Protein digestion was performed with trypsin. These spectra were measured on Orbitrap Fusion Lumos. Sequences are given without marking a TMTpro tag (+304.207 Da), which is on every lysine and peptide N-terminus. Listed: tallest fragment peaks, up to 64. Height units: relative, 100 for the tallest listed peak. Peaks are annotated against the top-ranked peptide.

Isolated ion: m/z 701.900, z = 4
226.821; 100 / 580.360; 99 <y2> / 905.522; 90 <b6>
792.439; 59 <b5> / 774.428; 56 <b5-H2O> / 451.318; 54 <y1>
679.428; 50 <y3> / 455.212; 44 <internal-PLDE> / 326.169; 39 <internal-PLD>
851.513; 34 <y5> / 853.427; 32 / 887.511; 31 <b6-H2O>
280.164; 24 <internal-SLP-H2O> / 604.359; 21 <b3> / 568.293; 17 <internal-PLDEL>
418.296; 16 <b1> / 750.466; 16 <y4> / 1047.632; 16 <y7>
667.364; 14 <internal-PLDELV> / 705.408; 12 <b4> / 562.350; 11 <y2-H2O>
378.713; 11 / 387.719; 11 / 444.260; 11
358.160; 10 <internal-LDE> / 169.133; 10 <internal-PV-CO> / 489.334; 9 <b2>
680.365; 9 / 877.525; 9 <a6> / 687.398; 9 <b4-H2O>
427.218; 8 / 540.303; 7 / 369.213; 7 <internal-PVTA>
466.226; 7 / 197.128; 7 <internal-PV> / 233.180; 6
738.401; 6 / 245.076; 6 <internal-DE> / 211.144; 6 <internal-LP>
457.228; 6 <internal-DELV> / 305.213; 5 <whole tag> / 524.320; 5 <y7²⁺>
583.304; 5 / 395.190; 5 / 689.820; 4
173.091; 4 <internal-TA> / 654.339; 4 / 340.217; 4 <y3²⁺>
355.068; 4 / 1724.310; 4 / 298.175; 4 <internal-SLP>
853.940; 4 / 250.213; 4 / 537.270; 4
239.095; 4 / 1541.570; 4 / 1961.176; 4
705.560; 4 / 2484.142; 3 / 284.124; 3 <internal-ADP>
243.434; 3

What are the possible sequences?
IADTSLPLDELVADPVTAVEK
Probability correct: 99%

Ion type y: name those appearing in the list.
y1, y2, y3, y4, y5 and y7.

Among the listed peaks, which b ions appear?
b1, b2, b3, b4, b5 and b6.

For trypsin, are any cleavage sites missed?
Zero.